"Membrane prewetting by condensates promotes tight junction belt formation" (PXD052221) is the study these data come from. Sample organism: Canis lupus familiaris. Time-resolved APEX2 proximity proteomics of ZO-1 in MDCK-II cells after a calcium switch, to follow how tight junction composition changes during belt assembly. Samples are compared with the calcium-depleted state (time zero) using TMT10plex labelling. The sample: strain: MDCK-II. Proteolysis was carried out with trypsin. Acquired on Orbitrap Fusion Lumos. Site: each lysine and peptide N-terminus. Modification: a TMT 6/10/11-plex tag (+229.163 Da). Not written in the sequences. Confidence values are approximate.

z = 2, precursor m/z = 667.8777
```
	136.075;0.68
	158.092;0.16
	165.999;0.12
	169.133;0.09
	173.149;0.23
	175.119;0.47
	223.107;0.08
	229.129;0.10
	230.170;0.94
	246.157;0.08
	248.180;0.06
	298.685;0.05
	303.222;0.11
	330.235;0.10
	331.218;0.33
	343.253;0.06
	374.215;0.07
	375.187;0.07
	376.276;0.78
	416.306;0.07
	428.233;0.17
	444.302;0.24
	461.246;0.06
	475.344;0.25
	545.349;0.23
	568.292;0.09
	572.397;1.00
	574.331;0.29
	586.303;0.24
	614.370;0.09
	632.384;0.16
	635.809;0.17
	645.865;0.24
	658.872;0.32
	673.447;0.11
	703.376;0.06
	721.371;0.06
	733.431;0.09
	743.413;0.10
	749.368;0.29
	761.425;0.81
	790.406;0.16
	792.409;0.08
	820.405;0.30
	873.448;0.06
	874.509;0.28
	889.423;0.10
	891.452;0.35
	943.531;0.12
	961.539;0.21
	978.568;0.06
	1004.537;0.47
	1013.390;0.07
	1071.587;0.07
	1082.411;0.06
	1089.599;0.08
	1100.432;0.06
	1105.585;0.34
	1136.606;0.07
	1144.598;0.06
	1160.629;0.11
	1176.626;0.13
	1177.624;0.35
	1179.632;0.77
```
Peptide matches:
- TLTSELSQAR (prob. 99%)
Calculated mass: 1333.7404 Da
Explained intensity: 47%
Cleavages seen: 9 of 9
Protein's organism: Canis lupus
Measured neutral mass: 1333.741 Da
Peptide ends: one end was not made by the enzyme
Interpreted peaks: 158.092 -> y1-NH3; 175.119 -> y1; 229.129 -> y2-NH3; 230.170 -> intact tag; 246.157 -> y2; 303.222 -> a1; 331.218 -> b1; 374.215 -> y3; 416.306 -> a2; 444.302 -> b2; 461.246 -> y4; 545.349 -> b3; 574.331 -> y5; 614.370 -> b4-H2O; 632.384 -> b4; 658.872 -> prec-H2O²⁺; 703.376 -> y6; 733.431 -> a5; 743.413 -> b5-H2O; 761.425 -> b5; 790.406 -> y7; 873.448 -> y8-H2O; 874.509 -> b6; 891.452 -> y8; 943.531 -> b7-H2O; 961.539 -> b7; 1004.537 -> y9; 1071.587 -> b8-H2O; 1089.599 -> b8; 1160.629 -> b9